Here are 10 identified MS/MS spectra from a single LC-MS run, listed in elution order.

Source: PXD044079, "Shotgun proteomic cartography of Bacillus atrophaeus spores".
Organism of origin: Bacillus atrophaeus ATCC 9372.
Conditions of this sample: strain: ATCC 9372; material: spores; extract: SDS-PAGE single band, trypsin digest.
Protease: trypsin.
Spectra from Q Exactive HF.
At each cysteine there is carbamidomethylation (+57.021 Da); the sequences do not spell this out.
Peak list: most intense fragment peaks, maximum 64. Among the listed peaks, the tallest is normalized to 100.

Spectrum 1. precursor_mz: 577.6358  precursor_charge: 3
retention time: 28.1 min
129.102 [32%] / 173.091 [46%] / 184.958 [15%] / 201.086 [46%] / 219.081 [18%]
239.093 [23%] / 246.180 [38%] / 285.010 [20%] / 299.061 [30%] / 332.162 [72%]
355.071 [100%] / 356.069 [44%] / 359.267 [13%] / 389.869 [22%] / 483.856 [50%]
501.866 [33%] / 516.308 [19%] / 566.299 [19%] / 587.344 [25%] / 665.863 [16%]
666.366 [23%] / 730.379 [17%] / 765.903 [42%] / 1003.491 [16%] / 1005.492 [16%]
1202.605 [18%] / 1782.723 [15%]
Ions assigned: {"b2+": 201.086, "a2+": 173.091, "y14++": 765.903, "y5+": 587.344, "y12++ isotope": 666.366, "y10++": 566.299, "y4+": 516.308, "y13++": 730.379, "y12++": 665.863, "y9+": 1003.491}
Potential peptides:
#1 AEAEKAKGETEAEVIR 90%
Organism: Bacillus atrophaeus

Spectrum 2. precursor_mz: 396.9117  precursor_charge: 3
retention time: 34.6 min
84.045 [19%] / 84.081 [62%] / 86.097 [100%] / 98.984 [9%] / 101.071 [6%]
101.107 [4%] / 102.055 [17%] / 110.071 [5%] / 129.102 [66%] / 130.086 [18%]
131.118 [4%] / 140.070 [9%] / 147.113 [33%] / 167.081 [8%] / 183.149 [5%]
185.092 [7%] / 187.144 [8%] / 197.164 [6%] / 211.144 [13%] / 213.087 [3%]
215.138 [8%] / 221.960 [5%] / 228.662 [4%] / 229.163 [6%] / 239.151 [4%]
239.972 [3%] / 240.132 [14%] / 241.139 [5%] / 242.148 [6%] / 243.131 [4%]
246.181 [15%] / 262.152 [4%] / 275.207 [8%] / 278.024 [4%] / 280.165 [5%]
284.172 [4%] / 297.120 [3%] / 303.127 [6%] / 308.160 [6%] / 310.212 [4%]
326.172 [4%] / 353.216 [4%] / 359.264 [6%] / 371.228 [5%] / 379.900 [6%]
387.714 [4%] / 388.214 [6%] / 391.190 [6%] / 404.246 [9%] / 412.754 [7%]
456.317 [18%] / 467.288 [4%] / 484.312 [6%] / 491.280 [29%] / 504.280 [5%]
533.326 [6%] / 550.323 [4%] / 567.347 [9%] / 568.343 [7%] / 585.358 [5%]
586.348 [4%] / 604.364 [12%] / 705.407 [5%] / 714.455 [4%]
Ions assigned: {"imm. L/I": 86.097, "y1-H2O+": 129.102, "imm. K-NH3": 84.081, "y1+": 147.113, "y4+": 491.280, "imm. E-H2O": 84.045, "a4+": 456.317, "y1-NH3+": 130.086, "imm. E": 102.055, "y5+": 604.364, "b5-H2O+": 567.347, "y3+": 404.246, "y2+": 275.207, "b4+": 484.312, "y6+": 705.407, "b5+": 585.358, "b3+": 371.228, "a1+": 101.107, "y5-H2O+": 586.348, "b4-NH3+": 467.288}
Potential peptides:
#1 KIEITLSEKK 99%
Organism: Bacillus atrophaeus

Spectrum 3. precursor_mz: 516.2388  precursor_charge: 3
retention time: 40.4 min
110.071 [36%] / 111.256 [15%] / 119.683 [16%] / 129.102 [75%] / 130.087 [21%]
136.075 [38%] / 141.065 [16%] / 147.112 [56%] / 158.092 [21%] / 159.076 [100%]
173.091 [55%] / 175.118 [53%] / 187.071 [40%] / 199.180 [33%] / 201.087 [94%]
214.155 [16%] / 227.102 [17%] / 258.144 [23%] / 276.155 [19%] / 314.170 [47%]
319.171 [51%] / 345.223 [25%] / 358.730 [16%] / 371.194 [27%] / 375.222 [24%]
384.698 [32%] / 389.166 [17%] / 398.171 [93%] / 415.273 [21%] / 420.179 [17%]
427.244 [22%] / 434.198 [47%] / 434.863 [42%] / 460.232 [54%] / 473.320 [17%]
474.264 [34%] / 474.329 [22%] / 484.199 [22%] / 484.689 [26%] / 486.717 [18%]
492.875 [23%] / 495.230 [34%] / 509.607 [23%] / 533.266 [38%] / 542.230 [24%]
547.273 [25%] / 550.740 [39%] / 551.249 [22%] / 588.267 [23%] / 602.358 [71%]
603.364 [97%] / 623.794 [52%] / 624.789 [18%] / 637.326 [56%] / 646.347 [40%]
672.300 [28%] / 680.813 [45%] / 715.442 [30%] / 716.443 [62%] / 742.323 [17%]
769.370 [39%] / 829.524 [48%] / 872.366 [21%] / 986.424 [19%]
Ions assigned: {"a2+": 159.076, "y1-H2O+": 129.102, "y1+": 147.112, "y11++": 623.794, "y12++": 680.813, "b2+": 187.071, "y12-NH3++": 672.300, "y5+": 547.273, "y3+": 375.222, "y2-H2O+": 258.144, "y1-NH3+": 130.087, "y2+": 276.155}
Potential peptides:
#1 DANAERDVEGDVEK 90%
Organism: Bacillus atrophaeus

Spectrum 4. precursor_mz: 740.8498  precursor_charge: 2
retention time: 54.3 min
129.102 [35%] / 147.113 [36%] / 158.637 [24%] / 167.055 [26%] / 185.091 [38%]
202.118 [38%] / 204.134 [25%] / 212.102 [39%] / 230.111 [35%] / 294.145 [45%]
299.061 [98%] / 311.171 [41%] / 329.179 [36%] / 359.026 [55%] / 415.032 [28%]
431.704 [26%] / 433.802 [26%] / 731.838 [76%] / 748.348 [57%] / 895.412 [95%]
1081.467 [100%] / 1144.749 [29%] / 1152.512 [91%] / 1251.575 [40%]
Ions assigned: {"y10+": 1081.467, "y8+": 895.412, "y11+": 1152.512, "prec-H2O++": 731.838, "y7+": 748.348, "b3-H2O+": 311.171, "y12+": 1251.575, "b2-H2O+": 212.102, "a2+": 202.118, "b3+": 329.179, "y1+": 147.113, "b2+": 230.111, "y1-H2O+": 129.102}
Potential peptides:
#1 QTVAGEFGQETADK 90%
Organism: Bacillus atrophaeus

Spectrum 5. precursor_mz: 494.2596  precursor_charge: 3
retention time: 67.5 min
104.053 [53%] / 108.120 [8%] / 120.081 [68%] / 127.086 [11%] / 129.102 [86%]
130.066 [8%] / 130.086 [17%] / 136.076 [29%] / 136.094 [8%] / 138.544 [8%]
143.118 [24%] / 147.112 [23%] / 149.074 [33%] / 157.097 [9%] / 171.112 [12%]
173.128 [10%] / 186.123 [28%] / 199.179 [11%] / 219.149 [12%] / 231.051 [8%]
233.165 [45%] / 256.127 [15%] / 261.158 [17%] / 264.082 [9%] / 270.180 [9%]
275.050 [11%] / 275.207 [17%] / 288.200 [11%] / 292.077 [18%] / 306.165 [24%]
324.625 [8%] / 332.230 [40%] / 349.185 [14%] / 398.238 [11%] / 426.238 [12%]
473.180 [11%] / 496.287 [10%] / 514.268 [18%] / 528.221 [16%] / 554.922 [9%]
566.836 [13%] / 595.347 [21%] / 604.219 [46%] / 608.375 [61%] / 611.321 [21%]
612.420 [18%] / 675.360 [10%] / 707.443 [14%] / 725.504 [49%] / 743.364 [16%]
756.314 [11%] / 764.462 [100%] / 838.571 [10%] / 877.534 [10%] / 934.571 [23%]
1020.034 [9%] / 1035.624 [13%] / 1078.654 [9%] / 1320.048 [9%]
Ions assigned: {"y7+": 764.462, "y1-H2O+": 129.102, "y5+": 608.375, "imm. M": 104.053, "b6+": 604.219, "y3+": 332.230, "imm. Y": 136.076, "int. GK": 186.123, "int. GI-CO": 143.118, "y9+": 934.571, "y1+": 147.112, "y12++": 595.347, "b2+": 292.077, "y1-NH3+": 130.086, "y2+": 275.207, "int. GPT": 256.127, "y6+": 707.443, "int. YGK": 349.185, "y11++": 566.836, "y10+": 1035.624, "int. GI": 171.112, "b8-H2O+": 756.314, "y13++": 675.360, "y8+": 877.534, "int. GV": 157.097, "a2+": 264.082, "int. IGV": 270.180}
Potential peptides:
#1 MCGPTGIGVLYGKK 99%
Organism: Bacillus atrophaeus

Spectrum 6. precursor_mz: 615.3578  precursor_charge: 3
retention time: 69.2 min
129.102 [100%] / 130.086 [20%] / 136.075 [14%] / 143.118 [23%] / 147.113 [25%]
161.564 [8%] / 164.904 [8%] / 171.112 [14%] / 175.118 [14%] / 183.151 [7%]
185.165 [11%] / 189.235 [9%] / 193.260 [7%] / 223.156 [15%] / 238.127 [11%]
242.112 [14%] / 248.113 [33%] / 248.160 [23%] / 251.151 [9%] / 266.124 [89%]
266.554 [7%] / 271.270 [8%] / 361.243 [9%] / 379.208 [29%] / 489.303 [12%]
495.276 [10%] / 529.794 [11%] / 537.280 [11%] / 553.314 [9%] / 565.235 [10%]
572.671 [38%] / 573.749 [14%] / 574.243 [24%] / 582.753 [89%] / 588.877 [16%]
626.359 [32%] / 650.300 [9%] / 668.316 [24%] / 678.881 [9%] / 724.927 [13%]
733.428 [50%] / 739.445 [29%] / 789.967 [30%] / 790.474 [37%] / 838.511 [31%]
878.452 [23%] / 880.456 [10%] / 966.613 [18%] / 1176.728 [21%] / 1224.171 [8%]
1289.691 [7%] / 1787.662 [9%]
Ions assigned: {"y1-H2O+": 129.102, "b3+": 266.124, "y13++": 733.428, "y15+++": 572.671, "y14++ isotope": 790.474, "b3-H2O+": 248.113, "y5+": 626.359, "y7+": 838.511, "y14++": 789.967, "y6+": 739.445, "b4+": 379.208, "y1+": 147.113, "b7+": 668.316, "y2+": 248.160, "b9+": 878.452, "int. IG-CO": 143.118, "y1-NH3+": 130.086, "y8+": 966.613, "y10++": 588.877, "int. HI-CO": 223.156, "int. IG": 171.112, "y4+": 489.303, "b6+": 537.280, "a3+": 238.127, "int. HI": 251.151, "b7-H2O+": 650.300, "y3+": 361.243, "b11++": 553.314}
Potential peptides:
#1 GAHIGTMPLKVIHQLTK 99%
Organism: Bacillus atrophaeus

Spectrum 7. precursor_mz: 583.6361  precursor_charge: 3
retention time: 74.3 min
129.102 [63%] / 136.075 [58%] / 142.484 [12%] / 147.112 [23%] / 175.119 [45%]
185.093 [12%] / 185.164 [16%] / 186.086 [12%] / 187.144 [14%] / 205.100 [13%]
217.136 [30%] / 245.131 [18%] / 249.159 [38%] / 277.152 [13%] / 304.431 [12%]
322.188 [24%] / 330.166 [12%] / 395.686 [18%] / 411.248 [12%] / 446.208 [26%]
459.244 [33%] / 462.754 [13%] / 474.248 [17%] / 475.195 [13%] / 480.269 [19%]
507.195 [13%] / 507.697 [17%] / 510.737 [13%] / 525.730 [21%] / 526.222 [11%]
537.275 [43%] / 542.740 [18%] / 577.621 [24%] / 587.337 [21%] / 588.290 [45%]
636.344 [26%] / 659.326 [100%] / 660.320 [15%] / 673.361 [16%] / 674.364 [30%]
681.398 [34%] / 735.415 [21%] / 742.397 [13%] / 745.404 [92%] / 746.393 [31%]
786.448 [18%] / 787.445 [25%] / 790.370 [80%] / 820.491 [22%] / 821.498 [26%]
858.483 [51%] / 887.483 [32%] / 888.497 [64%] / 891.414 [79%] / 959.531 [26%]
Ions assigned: {"y5+": 659.326, "b7+": 745.404, "y6+": 790.370, "y7+": 891.414, "b8+": 858.483, "y1+": 175.119, "y4+": 588.290, "b10-NH3++": 537.275, "b7-CH4SO+": 681.398, "y3+": 459.244, "y7++": 446.208, "b9+": 959.531, "y2+": 322.188, "b5+": 587.337, "b9++": 480.269, "y6++": 395.686, "b4+": 474.248, "y5++": 330.166}
Potential peptides:
#1 M[+15.9949]RVALTGLTMAEHFR 99%
Organism: Bacillus atrophaeus

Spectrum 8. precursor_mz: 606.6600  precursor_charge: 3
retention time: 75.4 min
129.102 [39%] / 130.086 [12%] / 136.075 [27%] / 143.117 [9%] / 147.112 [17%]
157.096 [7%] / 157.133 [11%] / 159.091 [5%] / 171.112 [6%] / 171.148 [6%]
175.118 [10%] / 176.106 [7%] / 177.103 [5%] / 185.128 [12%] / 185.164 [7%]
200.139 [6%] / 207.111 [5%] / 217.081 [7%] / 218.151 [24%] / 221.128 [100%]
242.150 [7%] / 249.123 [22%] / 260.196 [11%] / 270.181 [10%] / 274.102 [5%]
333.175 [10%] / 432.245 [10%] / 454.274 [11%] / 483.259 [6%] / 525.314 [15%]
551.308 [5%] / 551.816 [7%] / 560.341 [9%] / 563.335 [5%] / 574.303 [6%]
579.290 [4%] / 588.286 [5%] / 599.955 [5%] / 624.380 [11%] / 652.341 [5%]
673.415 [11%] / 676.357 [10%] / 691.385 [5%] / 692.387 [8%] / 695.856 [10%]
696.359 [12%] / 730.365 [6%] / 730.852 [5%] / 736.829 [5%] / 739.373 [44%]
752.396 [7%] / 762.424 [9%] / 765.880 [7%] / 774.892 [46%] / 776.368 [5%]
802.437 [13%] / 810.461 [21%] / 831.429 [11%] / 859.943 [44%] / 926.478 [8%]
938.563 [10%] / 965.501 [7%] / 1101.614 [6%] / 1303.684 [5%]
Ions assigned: {"y14++": 774.892, "y13++": 739.373, "y16++": 859.943, "a2+": 129.102, "imm. Y": 136.075, "y7+": 810.461, "y1+": 147.112, "y5+": 525.314, "y1-NH3+": 130.086, "y12++ isotope": 696.359, "int. LA": 185.128, "y6+": 624.380, "y4+": 454.274, "y2+": 260.196, "y15++": 831.429, "int. LA-CO": 157.133, "b3+": 270.181, "y12++": 695.856, "y8+": 938.563, "int. GL-CO": 143.117, "int. GLA": 242.150, "b2+": 157.096, "y14-H2O++": 765.880, "int. GL": 171.112, "y9+": 1101.614, "y13-H2O++": 730.365, "y11++": 652.341, "y11+": 1303.684, "imm. W": 159.091, "y13-NH3++": 730.852, "y9++": 551.308}
Potential peptides:
#1 VGLASSSDYKWVAGHLK 90%
Organism: Bacillus atrophaeus

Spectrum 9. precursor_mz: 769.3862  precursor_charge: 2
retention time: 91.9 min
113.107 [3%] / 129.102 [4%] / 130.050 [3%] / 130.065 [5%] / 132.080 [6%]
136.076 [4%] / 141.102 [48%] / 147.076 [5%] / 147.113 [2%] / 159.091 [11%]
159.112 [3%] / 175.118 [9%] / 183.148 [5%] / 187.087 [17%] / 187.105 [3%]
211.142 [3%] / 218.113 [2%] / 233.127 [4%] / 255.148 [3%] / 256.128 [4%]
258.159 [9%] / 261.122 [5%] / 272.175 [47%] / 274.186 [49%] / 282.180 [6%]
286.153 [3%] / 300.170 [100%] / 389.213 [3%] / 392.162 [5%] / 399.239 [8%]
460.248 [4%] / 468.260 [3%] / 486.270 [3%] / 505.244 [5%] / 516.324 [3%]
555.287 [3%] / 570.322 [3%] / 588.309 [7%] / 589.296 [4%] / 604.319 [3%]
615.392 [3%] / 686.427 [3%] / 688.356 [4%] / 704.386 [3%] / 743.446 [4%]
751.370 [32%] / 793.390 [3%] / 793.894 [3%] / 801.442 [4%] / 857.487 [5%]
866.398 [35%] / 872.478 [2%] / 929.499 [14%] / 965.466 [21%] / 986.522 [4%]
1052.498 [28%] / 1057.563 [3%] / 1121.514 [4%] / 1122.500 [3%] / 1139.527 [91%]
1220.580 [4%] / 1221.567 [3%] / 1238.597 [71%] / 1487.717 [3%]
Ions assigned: {"b2+": 300.170, "y10+": 1139.527, "y11+": 1238.597, "y2+": 274.186, "a2+": 272.175, "y7+": 866.398, "y6+": 751.370, "y9+": 1052.498, "y8+": 965.466, "imm. W": 159.091, "y1+": 175.118, "int. WV-CO": 258.159, "b3+": 399.239, "y5+": 588.309, "y4+": 460.248, "y10-H2O+": 1121.514, "y11-H2O+": 1220.580, "imm. Y": 136.076, "y10-NH3+": 1122.500, "b5-H2O+": 555.287, "int. VS-CO": 159.112, "y3+": 389.213, "y11-NH3+": 1221.567, "b4-H2O+": 468.260, "int. WV": 286.153, "int. VS": 187.105, "b4+": 486.270}
Potential peptides:
#1 LWVSSVDYQADVR 99%
Organism: Bacillus atrophaeus
Probably co-isolated: IPYMLVVGDQEAENGAVNVRK, 3+, precursor 768.07. Ions: y1+ 147.113, b2+ 211.142, b4+ 505.244, y4+ 516.324, y5+ 615.392, y6+ 686.427, y7+ 743.446, y8+ 857.487

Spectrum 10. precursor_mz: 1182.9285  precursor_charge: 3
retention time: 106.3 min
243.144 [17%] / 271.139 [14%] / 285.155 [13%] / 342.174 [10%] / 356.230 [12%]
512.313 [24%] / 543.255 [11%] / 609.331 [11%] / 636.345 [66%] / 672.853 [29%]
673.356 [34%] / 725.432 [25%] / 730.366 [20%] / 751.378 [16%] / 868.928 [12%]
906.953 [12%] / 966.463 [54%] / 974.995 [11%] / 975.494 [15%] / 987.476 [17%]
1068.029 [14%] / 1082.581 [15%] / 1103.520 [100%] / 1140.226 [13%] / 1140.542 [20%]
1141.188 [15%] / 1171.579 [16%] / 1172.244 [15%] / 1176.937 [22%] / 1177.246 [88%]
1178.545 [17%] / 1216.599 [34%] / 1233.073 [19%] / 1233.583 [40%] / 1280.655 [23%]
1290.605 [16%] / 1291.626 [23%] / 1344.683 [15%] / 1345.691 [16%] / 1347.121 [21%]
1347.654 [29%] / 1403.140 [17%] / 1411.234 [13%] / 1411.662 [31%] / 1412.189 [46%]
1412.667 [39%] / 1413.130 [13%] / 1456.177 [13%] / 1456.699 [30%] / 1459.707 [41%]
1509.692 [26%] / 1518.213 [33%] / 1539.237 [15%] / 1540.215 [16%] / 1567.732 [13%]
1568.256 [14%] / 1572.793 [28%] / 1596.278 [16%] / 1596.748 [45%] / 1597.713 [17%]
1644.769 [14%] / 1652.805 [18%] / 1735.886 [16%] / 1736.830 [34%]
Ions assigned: {"y9+": 1103.520, "prec-NH3+++": 1177.246, "y5+": 636.345, "y8+": 966.463, "y12+": 1459.707, "y20++ isotope": 1233.583, "y10+": 1216.599, "y11++ isotope": 673.356, "y25++": 1518.213, "y23++": 1411.662, "y11++": 672.853, "y13+": 1572.793, "y25-NH3++": 1509.692, "b7+": 725.432, "b5+": 512.313, "prec-H2O+++": 1176.937, "y12++": 730.366, "y20++": 1233.073, "y28++": 1652.805, "b2+": 243.144, "y23-NH3++": 1403.140, "y21++": 1290.605, "y14+": 1735.886, "y27++": 1596.278, "y6+": 751.378, "y11+ isotope": 1345.691, "b10+": 1082.581, "y16++ isotope": 975.494, "y11+": 1344.683, "y17++": 1068.029, "int. GVN": 271.139, "y29+++": 1140.226, "y26++": 1567.732, "int. NLG": 285.155, "b3+": 356.230, "y16++": 974.995, "b6-NH3+": 609.331, "y9-H2O++": 543.255}
Potential peptides:
#1 KNLGVNVELDNSEWNVYIDKLHSQDYQIGR 99%
Organism: Bacillus atrophaeus